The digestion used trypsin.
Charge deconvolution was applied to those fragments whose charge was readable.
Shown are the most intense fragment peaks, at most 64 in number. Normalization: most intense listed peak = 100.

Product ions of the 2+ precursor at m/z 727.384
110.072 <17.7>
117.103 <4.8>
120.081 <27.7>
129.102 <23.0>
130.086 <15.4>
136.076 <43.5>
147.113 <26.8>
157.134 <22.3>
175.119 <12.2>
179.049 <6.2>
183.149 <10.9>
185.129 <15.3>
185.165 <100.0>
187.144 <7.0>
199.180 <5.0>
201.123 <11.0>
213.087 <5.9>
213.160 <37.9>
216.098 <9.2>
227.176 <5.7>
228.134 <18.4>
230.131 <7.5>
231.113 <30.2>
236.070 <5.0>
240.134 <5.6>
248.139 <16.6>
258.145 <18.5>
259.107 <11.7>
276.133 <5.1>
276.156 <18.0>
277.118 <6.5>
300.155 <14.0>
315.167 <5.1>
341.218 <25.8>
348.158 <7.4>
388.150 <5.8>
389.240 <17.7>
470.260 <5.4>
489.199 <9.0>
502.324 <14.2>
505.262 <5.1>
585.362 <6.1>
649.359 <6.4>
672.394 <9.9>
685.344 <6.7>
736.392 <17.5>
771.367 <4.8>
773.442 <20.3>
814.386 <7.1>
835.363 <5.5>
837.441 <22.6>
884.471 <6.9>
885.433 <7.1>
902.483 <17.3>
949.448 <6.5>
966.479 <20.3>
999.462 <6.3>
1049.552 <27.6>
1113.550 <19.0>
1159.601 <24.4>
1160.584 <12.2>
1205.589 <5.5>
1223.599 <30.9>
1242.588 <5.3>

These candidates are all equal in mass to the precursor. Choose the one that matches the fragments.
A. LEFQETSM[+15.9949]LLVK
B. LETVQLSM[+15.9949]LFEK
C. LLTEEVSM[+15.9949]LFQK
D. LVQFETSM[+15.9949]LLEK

D fits best. The counts of b and y ions that match are 1 for A, 2 for B, 2 for C and 11 for D.

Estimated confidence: confident
Fragment ions: immonium F = 120.081, y1-H2O = 129.102, y1-NH3 = 130.086, y1 = 147.113, a2 = 185.165, int. LL-CO = 199.180, b2 = 213.160, int. LL = 227.176, int. VQ = 228.134, int. QF-CO = 248.139, y2-H2O = 258.145, int. FE-H2O = 259.107, int. QF = 276.133, y2 = 276.156, int. FE = 277.118, b3 = 341.218, int. SM[+15.9949]L = 348.158, y3 = 389.240, y4 = 502.324, y5-CH4SO = 585.362, y5 = 649.359, y6-CH4SO = 672.394, y6 = 736.392, y7-CH4SO = 773.442, y7 = 837.441, y8-CH4SO = 902.483, y8-NH3 = 949.448, y8 = 966.479, y9-CH4SO = 1049.552, y9 = 1113.550, y10-H2O = 1223.599